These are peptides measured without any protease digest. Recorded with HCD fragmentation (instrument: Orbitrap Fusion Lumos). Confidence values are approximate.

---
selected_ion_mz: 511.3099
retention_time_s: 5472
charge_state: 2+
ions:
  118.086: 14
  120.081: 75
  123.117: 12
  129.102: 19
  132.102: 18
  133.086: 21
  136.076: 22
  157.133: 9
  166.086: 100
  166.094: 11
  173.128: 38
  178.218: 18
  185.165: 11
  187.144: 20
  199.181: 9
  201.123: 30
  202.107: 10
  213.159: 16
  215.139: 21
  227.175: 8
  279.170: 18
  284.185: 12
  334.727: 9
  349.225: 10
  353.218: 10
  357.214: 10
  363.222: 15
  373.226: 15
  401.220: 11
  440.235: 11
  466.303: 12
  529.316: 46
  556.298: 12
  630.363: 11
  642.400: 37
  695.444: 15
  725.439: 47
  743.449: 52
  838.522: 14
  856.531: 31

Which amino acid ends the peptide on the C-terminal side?
Phenylalanine, F.

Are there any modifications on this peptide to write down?
None.

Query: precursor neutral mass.
M = (m/z − 1.00728) × 2 = 1020.605 Da.

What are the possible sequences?
KMIGVLTLF
Confidence: high

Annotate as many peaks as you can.
166.09: y1
120.08: imm(F)
743.45: b7
725.44: b7-H2O
529.32: b5
642.40: b6
856.53: b8
215.14: int LT
187.14: int LT-CO
279.17: y2
213.16: int VL
363.22: b7-H2O++
373.23: b3
838.52: b8-H2O
185.17: int VL-CO
401.22: int MIGV

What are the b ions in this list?
b3, b5, b6, b7 and b8.

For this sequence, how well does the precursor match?
Since the calculated m/z is 511.3094, the error works out to +1.0 ppm.

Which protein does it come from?
Phosphatidylcholine translocator ABCB4 (ABCB4, P21439), residues 38 to 46.

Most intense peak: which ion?
Peak m/z 166.086 -> y1: the last residue (F), charge 1+.